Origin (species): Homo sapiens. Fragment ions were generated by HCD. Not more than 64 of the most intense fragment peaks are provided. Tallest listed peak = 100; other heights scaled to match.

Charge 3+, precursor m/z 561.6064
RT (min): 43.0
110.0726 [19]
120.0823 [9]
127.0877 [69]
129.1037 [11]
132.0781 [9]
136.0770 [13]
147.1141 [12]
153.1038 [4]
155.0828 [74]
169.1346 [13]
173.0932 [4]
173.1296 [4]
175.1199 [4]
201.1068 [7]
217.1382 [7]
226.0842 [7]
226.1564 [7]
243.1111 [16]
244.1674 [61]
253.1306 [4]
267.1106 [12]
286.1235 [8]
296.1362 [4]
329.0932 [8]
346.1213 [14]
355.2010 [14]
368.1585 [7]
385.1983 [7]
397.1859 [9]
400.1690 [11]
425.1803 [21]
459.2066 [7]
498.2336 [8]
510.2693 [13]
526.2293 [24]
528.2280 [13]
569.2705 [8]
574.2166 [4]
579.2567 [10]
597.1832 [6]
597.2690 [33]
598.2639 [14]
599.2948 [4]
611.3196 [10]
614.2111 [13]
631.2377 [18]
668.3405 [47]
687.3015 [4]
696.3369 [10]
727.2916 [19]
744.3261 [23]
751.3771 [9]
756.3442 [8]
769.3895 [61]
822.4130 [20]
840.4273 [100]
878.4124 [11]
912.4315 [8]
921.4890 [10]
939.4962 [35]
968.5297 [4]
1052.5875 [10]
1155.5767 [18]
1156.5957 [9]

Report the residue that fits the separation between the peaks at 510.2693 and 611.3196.
The spacing comes out at 101.0503. That corresponds to threonine (T), residue mass 101.0477.

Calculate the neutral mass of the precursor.
The value is 1681.797 Da, the product of (m/z − 1.00728) and 3.

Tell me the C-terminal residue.
Lysine (K)

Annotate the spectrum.
y(1) +K (147.11) | y(2) +P (244.17) | y(4) +HE (510.27) | y(5) +T (611.32) | y(6) +G (668.34) | y(7) +T (769.39) | y(7)^2 (385.20) | y(8) +A (840.43) | y(9) +V (939.50) | y(10) +L (1052.59) | b(5) (631.24) | b(6) +L (744.33) | y(1)-18 (129.10) | y(2)-18 (226.16) | y(3)-18 (355.20) | y(7)-18 (751.38) | y(8)-18 (822.41) | y(9)-18 (921.49) | b(5)-17 (614.21) | b(6)-17 (727.29) | a(2) (201.11) | int. AT-18 (155.08) | int. AT (173.09) | int. NQ (243.11) | int. HE (267.11) | int. GTH (296.14) | int. THE (368.16) | int. TGTH (397.19) | int. GTHE (425.18) | immonium H (110.07)

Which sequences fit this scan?
PMNQC[Carbamidomethyl]LVATGTHEPK [0.99]

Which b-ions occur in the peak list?
b5 and b6.

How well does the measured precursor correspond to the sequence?
The theoretical value, m/z 561.6045, yields a relative error of +3.4 ppm.